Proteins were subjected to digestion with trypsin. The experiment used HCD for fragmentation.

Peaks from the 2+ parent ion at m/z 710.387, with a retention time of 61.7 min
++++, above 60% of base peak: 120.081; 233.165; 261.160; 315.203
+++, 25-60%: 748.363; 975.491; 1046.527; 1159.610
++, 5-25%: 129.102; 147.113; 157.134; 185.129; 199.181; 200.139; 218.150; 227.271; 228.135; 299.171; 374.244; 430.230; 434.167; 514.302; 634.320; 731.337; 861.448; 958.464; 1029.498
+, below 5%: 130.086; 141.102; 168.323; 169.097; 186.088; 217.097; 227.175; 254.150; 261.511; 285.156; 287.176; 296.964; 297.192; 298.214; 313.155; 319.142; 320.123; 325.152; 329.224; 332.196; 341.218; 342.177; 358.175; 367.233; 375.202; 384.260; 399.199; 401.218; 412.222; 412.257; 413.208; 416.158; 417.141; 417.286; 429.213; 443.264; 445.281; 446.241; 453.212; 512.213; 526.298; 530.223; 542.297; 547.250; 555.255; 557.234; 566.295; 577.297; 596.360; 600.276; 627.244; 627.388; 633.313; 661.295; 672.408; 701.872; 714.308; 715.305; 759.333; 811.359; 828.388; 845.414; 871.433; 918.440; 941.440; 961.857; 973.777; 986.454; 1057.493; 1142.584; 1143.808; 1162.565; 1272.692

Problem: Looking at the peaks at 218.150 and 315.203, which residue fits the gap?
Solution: Observed difference: 97.053. Matching residue: proline (P). Residue mass: 97.053.

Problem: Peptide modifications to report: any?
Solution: No modifications to list.

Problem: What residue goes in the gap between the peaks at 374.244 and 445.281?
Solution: It works out to 71.037, which fits alanine (A) (residue mass 71.037).

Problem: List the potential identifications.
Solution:
#1 FLLANLNGFDPAK, 99%

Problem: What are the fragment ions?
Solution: 120.08 -> immonium F | 129.10 -> y1-H2O | 130.09 -> y1-NH3 | 141.10 -> int PA-CO | 147.11 -> y1 | 157.13 -> int LA-CO | 169.10 -> int PA | 185.13 -> int LA | 186.09 -> int AN | 199.18 -> int LL-CO | 200.14 -> y2-H2O | 218.15 -> y2 | 227.18 -> int LL | 228.14 -> int NL | 233.17 -> a2 | 261.16 -> b2 | 285.16 -> int LNG | 297.19 -> y3-H2O | 298.21 -> int LLA | 299.17 -> int LAN | 315.20 -> y3 | 319.14 -> int NGF | 320.12 -> int GFD | 342.18 -> int NLN | 374.24 -> b3 | 399.20 -> int NLNG | 412.22 -> y4-H2O | 412.26 -> int LLAN | 417.29 -> a4 | 430.23 -> y4 | 434.17 -> int NGFD | 445.28 -> b4 | 542.30 -> b5-NH3 | 577.30 -> y5 | 634.32 -> y6 | 672.41 -> b6 | 701.87 -> parent-NH3^2 | 731.34 -> y7-NH3 | 748.36 -> y7 | 861.45 -> y8 | 958.46 -> y9-NH3 | 975.49 -> y9 | 1029.50 -> y10-NH3 | 1046.53 -> y10 | 1142.58 -> y11-NH3 | 1159.61 -> y11 | 1272.69 -> y12

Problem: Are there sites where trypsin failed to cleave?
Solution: No, none.